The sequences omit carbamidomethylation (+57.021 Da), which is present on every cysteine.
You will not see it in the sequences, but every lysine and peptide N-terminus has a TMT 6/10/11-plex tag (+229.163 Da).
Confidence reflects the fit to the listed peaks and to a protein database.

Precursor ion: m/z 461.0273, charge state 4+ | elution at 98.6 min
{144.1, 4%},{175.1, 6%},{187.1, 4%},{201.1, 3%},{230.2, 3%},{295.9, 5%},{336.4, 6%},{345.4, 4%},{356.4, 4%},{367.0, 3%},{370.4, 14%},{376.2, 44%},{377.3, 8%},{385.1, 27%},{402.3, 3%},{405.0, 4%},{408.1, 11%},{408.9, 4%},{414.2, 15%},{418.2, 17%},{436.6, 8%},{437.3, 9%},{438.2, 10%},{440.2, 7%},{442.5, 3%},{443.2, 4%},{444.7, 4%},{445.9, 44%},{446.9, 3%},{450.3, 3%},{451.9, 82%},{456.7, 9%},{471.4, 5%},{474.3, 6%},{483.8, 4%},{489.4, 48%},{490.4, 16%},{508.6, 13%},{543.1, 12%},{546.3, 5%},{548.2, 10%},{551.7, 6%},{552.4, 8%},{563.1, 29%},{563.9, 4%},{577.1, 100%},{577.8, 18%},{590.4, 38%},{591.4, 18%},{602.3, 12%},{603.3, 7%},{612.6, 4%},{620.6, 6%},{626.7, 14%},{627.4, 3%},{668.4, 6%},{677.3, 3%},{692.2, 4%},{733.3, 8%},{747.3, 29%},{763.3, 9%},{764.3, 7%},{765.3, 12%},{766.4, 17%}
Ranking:
* LAGMHYLHVTLK	confident, 99%
Chemical formula: C80[13C]8H143N19[15N]2O19S | Calculated mass: 1840.0799 Da | Error: +0.1 ppm | Explained intensity: 57% | Bond coverage: 8 of 11 | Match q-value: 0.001 | Organism: Homo sapiens | Residues the ladder does not order: L1-M4
Fragment ions: b5^2 = 370.4, y1 = 376.2, y1 13C = 377.3, b8^3 = 385.1, b2 or y8^3 = 414.2, b9^3 = 418.2, b6^2 = 451.9, p-H2O^4 = 456.7, y2 = 489.4, y2 13C = 490.4, b7^2 = 508.6, b8^2 = 577.1, y3 = 590.4, y3 13C = 591.4, b4 = 602.3, y8^2 = 620.6, b9^2 = 626.7, b11^2 = 733.3

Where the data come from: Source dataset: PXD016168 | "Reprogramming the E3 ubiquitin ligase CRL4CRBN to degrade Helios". The sample derives from Homo sapiens. Sample details: run type: fraction series; strain: Jurkat; material: cells; health: T-cell acute lymphoblastic leukemia cell line; time: 4 hours; tmt channels: vehicle (DMSO) x3, ALV1 1 µM, ALV2 1 µM; fraction: 6. The digest was prepared with trypsin. Precursors were fragmented using CID; instrument: Orbitrap Fusion Lumos. Fragment masses are of low resolution, good to about 0.5 m/z.